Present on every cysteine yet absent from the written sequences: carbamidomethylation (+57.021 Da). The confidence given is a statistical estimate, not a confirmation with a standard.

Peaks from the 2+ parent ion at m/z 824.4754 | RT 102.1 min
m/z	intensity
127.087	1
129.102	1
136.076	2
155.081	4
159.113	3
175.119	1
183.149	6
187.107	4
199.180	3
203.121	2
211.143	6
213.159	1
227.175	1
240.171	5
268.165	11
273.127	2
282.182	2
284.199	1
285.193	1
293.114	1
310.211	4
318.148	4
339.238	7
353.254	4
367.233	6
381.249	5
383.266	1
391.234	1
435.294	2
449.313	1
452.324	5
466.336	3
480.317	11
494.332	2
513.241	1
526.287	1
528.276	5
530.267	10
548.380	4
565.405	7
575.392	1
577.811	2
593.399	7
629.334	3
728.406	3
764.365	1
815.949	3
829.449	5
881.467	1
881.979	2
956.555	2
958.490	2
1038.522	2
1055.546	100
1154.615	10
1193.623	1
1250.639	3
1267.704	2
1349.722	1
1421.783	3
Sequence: LLGPIVPETVVPNGSR (prob. 99%)
Mods: none; Mass error: +0.4 ppm; Explained intensity: 75%; Cleavages seen: 11 of 15; Protein match: 2-methylcitrate dehydratase (prpD, A0ABM5LYS3); Position in protein: 58-73; Taxon: Bacillus atrophaeus; Observed mass: 1646.936 Da; Order not fixed by the main ion series: P12-S15
Peak annotations: 127.087 GP-CO internal, 155.081 GP internal, 175.119 y1, 183.149 PI-CO internal, 199.180 a2, 211.143 PI internal, 213.159 IV internal, 227.175 b2, 268.165 LGP internal, 284.199 b3, 310.211 PIV internal, 353.254 a4, 367.233 GPIV internal, 381.249 b4, 466.336 a5, 494.332 b5, 513.241 y5-NH3, 526.287 PETVV internal, 528.276 y10++, 530.267 y5, 565.405 a6, 575.392 b6-H2O, 577.811 y11++, 593.399 b6, 629.334 y6, 728.406 y7, 829.449 y8, 958.490 y9, 1038.522 y10-NH3, 1055.546 y10, 1154.615 y11, 1267.704 y12, 1421.783 y14

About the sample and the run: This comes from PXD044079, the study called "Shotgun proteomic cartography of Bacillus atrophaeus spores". Derived from Bacillus atrophaeus ATCC 9372. The digestion used trypsin. Note that the instrument was Q Exactive HF.